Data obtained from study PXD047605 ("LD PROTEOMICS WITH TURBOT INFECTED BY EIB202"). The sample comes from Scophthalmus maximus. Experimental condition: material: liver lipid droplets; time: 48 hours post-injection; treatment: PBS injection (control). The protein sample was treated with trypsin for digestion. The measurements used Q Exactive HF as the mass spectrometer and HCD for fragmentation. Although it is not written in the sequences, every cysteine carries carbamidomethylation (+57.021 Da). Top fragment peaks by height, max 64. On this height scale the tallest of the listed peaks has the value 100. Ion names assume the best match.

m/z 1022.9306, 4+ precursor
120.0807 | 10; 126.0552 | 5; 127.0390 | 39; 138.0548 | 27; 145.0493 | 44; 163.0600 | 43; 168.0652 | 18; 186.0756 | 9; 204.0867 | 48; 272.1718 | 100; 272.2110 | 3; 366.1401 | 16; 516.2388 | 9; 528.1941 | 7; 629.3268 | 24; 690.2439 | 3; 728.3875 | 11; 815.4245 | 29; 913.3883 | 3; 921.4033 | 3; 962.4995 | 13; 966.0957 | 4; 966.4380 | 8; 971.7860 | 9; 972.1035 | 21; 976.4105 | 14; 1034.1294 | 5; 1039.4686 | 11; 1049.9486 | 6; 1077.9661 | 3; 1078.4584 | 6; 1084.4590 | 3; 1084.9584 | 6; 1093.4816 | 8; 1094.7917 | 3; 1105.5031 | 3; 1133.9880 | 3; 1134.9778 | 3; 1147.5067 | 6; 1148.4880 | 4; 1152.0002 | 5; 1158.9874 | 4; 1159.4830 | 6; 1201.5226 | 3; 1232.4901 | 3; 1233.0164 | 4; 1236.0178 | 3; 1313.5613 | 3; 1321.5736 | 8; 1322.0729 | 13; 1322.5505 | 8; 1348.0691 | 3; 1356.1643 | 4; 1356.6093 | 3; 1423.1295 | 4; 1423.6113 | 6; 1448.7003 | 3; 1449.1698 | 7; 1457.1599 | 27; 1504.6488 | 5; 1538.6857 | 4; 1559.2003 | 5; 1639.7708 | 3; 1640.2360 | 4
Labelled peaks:
272.1718	y2+ +PR
516.2388	y4+ +ED
629.3268	y5+ +I
728.3875	y6+ +V
815.4245	y7+ +S
962.4995	y8+ +F
138.0548	HexNAc fragment oxonium
168.0652	HexNAc-2H2O oxonium
186.0756	HexNAc-H2O oxonium
204.0867	HexNAc oxonium
366.1401	HexHexNAc oxonium
528.1941	Hex2HexNAc oxonium
971.7860	Y1+++
1039.4686	Y2+++
1093.4816	Y3+++
1147.5067	Y4+++
1201.5226	Y5+++
1457.1599	Y1++
120.0807	F immonium
Top hit: HNN[Glycan:HexNAc2Hex6]GTQHIWESDSNQFSVIEDPR (highly likely)
Calculated monoisotopic mass: 4087.6925 Da | Error: +0.2 ppm | Intensity explained: 53%